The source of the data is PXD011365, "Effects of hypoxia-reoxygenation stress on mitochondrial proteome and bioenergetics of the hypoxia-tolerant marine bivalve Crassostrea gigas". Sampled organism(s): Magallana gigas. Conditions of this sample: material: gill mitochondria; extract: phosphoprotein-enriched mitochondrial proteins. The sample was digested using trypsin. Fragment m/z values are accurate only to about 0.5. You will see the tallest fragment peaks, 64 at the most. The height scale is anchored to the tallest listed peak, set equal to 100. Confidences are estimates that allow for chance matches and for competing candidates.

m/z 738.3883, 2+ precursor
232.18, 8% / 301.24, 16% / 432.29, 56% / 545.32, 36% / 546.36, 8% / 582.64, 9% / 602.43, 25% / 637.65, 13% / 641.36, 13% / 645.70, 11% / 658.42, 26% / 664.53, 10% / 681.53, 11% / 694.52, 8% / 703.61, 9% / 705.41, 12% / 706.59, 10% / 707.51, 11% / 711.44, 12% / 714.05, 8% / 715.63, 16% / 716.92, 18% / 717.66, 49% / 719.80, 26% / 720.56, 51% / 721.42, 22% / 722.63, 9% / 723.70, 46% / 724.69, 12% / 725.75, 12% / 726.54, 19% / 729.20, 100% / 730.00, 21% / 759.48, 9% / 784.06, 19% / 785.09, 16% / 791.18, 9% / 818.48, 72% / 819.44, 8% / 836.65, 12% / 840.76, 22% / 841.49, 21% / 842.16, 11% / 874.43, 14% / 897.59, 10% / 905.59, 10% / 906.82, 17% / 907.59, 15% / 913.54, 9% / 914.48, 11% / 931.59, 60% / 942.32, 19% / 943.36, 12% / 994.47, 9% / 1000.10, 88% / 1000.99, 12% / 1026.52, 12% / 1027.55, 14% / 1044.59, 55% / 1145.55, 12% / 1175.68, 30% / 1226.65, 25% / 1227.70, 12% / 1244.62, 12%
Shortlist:
- NWMLLTDGLTVGR (99%)
Mods: none; Elemental formula: C65H106N18O19S; Calculated monoisotopic mass: 1474.7602 Da; Mass error: +1.2 ppm; Matched intensity: 50%; Backbone bonds with an ion: 9 of 12; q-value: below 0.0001; Observed mass: 1474.762 Da
Interpreted peaks:
y2	232.18
b2	301.24
y4	432.29
b4 or y5	545.32
y6	602.43
b5-NH3	641.36
b5	658.42
y12++	681.53
y7	717.66
precursor-H2O++	729.20
b6	759.48
y8	818.48
y8 isotope	819.44
b7	874.43
y9-H2O or b8-H2O	913.54
b8-NH3	914.48
y9	931.59
b9-H2O	1026.52
b9-NH3	1027.55
y10 or b9	1044.59
b10	1145.55
y11	1175.68
b11-H2O	1226.65
b11	1244.62